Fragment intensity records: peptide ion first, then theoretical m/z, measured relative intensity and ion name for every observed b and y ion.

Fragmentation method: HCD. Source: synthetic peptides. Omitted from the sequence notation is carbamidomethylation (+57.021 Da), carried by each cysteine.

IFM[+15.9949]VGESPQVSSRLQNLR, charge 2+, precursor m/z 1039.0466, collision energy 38
(175.119,0.640) y1; (261.160,0.540) b2; (288.203,0.060) y2; (402.246,0.130) y3; (408.195,0.230) b3; (530.305,0.080) y4; (643.389,0.170) y5; (649.370,0.630) y11^2+; (692.886,1.000) y12^2+; (785.918,0.160) y14^2+;
(835.453,0.310) y15^2+; (1297.734,0.140) y11

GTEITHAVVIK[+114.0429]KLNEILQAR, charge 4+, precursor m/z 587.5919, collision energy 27
(159.076,0.190) b2; (175.119,0.040) y1; (244.153,0.020) y4^2+; (246.156,0.030) y2; (288.119,0.060) b3; (374.215,0.140) y3; (454.745,0.040) b9^2+; (487.299,0.480) y4; (583.328,0.440) b15^3+; (600.383,0.140) y5;
(616.039,0.120) y15^3+; (621.023,0.020) b16^3+; (649.721,0.230) y16^3+; (663.896,0.080) y10^2+; (687.416,0.360) y17^3+; (696.404,0.020) b12^2+; (710.347,0.050) b7; (720.438,0.110) y11^2+; (725.083,0.270) b19^3+; (729.425,0.070) y6;
(730.430,1.000) y18^3+; (769.972,0.160) y12^2+; (809.415,0.050) b8; (819.507,0.090) y13^2+; (843.468,0.070) y7; (855.025,0.110) y14^2+; (874.489,0.090) b15^2+; (908.484,0.040) b9; (923.555,0.040) y15^2+; (931.031,0.020) b16^2+

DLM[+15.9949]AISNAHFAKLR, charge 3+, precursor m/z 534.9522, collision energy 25
(175.119,0.020) y1; (229.118,0.160) b2; (376.154,0.160) b3; (386.235,0.010) y6^2+; (421.753,0.010) y7^2+; (447.191,0.080) b4; (478.775,0.050) y8^2+; (487.335,0.020) y4; (522.291,0.450) y9^2+; (560.275,0.020) b5;
(578.833,0.410) y10^2+; (614.352,1.000) y11^2+; (634.404,0.030) y5; (687.869,0.900) y12^2+; (771.462,0.020) y6; (1043.574,0.020) y9

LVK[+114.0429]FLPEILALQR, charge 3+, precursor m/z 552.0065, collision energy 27
(175.119,0.040) y1; (213.160,0.060) b2; (244.153,0.010) y4^2+; (300.695,0.110) y5^2+; (303.178,0.100) y2; (357.237,0.050) y6^2+; (358.229,0.020) b5^2+; (406.755,0.060) b6^2+; (416.262,0.390) y3; (455.298,0.040) b3;
(470.285,0.380) y8^2+; (471.276,0.140) b7^2+; (487.299,1.000) y4; (526.827,0.010) y9^2+; (527.818,0.120) b8^2+; (584.360,0.040) b9^2+; (600.383,0.840) y5; (602.366,0.090) b4; (619.879,0.010) b10^2+; (713.467,0.320) y6;
(715.450,0.410) b5; (721.430,0.080) y11^2+; (770.964,0.010) y12^2+; (812.503,0.010) b6; (842.509,0.140) y7; (939.562,0.160) y8; (941.545,0.580) b7; (1052.646,0.020) y9; (1054.630,0.330) b8

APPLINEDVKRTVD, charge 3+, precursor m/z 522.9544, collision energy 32
(134.045,0.110) y1; (169.097,0.170) b2; (266.150,0.010) b3; (359.216,0.100) y6^2+; (490.262,0.050) y4; (538.273,0.060) y9^2+; (594.815,0.180) y10^2+; (618.357,0.050) y5; (651.357,0.120) y11^2+; (699.883,1.000) y12^2+;
(717.425,0.060) y6; (748.409,0.050) y13^2+; (832.452,0.040) y7; (961.495,0.040) y8; (1075.538,0.110) y9; (1188.622,0.070) y10

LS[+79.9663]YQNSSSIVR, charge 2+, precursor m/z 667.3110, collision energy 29
(175.119,0.150) y1; (274.187,0.120) y2; (281.090,0.060) b2; (387.271,0.050) y3; (445.738,0.070) y8^2+; (474.303,0.140) y4; (527.270,0.020) y9^2+; (561.336,0.300) y5; (572.212,0.020) b4; (648.367,0.460) y6;
(762.410,1.000) y7; (890.469,0.480) y8; (1053.532,0.130) y9

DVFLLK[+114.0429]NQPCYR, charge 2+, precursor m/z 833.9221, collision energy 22
(175.119,0.130) y1; (215.103,0.060) b2; (338.182,0.030) y2; (362.171,0.340) b3; (475.255,0.360) b4; (498.213,0.030) y3; (540.256,0.040) y7^2+; (588.339,0.240) b5; (595.266,1.000) y4; (596.798,0.140) y8^2+;
(653.340,0.260) y9^2+; (723.324,0.220) y5; (726.874,0.410) y10^2+; (776.409,0.030) y11^2+; (830.477,0.180) b6; (837.367,0.590) y6; (944.520,0.080) b7; (1072.579,0.400) b8; (1079.505,0.530) y7; (1192.589,0.300) y8;
(1305.673,0.070) y9; (1452.742,0.040) y10; (1492.725,0.060) b11

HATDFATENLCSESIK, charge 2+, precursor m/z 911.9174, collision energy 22
(147.113,0.100) y1; (209.103,1.000) b2; (260.197,0.040) y2; (310.151,0.140) b3; (347.229,0.130) y3; (425.178,0.330) b4; (563.304,0.080) y5; (572.246,0.260) b5; (643.283,0.330) b6; (723.334,0.130) y6;
(744.331,0.100) b7; (836.418,0.090) y7; (843.388,0.080) y15^2+; (873.374,0.150) b8; (950.461,0.190) y8; (987.417,0.070) b9; (1079.504,0.190) y9; (1100.501,0.160) b10; (1180.551,0.320) y10; (1251.589,0.240) y11;
(1260.531,0.100) b11; (1398.657,0.210) y12; (1476.606,0.070) b13; (1513.684,0.170) y13; (1614.732,0.750) y14; (1676.722,0.080) b15; (1685.769,0.110) y15

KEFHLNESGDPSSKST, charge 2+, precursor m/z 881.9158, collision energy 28
(258.145,0.020) b2; (335.193,0.160) y3; (405.213,0.080) b3; (422.225,0.080) y4; (509.257,0.040) y5; (542.272,0.180) b4; (579.265,0.040) b10^2+; (606.309,1.000) y6; (627.791,0.020) b11^2+; (655.356,0.220) b5;
(671.307,0.040) b12^2+; (679.813,0.040) y13^2+; (714.823,0.080) b13^2+; (753.347,0.140) y14^2+; (769.399,0.060) b6; (778.358,0.040) y8; (778.871,0.400) b14^2+; (817.868,0.060) y15^2+; (822.387,0.380) b15^2+; (865.390,0.080) y9;
(898.442,0.120) b7; (985.474,0.040) b8; (994.432,0.040) y10; (1042.495,0.040) b9; (1108.475,0.100) y11; (1157.522,0.820) b10; (1221.559,0.060) y12; (1341.607,0.040) b12; (1358.618,0.020) y13; (1428.639,0.040) b13

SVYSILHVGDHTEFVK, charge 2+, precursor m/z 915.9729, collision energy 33
(147.113,0.490) y1; (187.108,0.650) b2; (246.181,0.230) y2; (350.171,0.310) b3; (393.250,0.390) y3; (437.203,0.540) b4; (522.292,0.320) y4; (550.287,0.140) b5; (584.791,0.230) y10^2+; (604.807,0.120) b11^2+;
(623.340,0.230) y5; (641.333,0.270) y11^2+; (655.330,0.140) b12^2+; (719.852,0.430) b13^2+; (741.391,0.190) y13^2+; (760.399,0.510) y6; (793.386,0.450) b14^2+; (800.430,0.360) b7; (822.923,0.290) y14^2+; (872.457,0.150) y15^2+;
(875.426,0.110) y7; (899.499,0.400) b8; (932.447,1.000) y8; (1031.516,0.530) y9; (1071.547,0.130) b10; (1168.575,0.890) y10; (1281.659,0.590) y11; (1481.775,0.180) y13

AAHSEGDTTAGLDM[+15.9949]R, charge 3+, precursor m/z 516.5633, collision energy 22
(275.636,0.050) y4^2+; (280.140,0.010) b3; (304.147,0.090) y5^2+; (322.154,0.100) y2; (334.635,0.020) b7^2+; (339.666,0.240) y6^2+; (385.159,0.070) b8^2+; (390.189,0.090) y7^2+; (435.683,0.120) b9^2+; (437.181,0.240) y3;
(440.713,0.010) y8^2+; (471.202,0.060) b10^2+; (496.215,0.090) b5; (499.712,0.070) b11^2+; (550.265,0.150) y4; (607.287,1.000) y5; (668.263,0.090) b7; (678.324,0.460) y6; (769.311,0.150) b8; (779.372,0.060) y7;
(870.359,0.140) b9; (941.396,0.040) b10; (998.417,0.100) b11

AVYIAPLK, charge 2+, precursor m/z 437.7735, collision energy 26
(147.113,0.040) y1; (171.113,0.250) b2; (260.197,0.010) y2; (334.176,0.060) b3; (352.721,0.100) y6^2+; (357.250,0.460) y3; (428.287,0.450) y4; (541.371,0.260) y5; (704.434,1.000) y6; (803.503,0.020) y7

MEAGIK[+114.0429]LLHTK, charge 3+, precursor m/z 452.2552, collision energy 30
(147.113,0.240) y1; (193.113,0.010) y3^2+; (248.160,0.690) y2; (249.655,0.010) y4^2+; (261.090,0.770) b2; (306.197,0.020) y5^2+; (332.127,0.110) b3; (385.219,0.820) y3; (389.149,0.110) b4; (427.266,0.480) y6^2+;
(483.808,0.420) y7^2+; (498.303,0.620) y4; (502.233,0.050) b5; (512.319,0.570) y8^2+; (547.838,1.000) y9^2+; (611.388,0.840) y5; (612.359,0.400) y10^2+; (744.371,0.020) b6; (853.525,0.590) y6; (857.455,0.010) b7;
(966.609,0.070) y7; (1023.631,0.100) y8

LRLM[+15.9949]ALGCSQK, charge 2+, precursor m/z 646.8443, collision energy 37
(147.113,1.000) y1; (270.192,0.340) b2; (275.171,0.250) y2; (301.178,0.120) b5^2+; (357.720,0.110) b6^2+; (362.203,0.440) y3; (383.277,0.080) b3; (386.231,0.100) b7^2+; (466.246,0.040) b8^2+; (522.234,0.170) y4;
(530.312,0.190) b4; (579.255,0.460) y5; (601.349,0.590) b5; (692.340,0.140) y6; (714.433,0.530) b6; (763.377,0.210) y7; (771.455,0.730) b7; (931.485,0.300) b8; (1018.517,0.250) b9; (1146.576,0.120) b10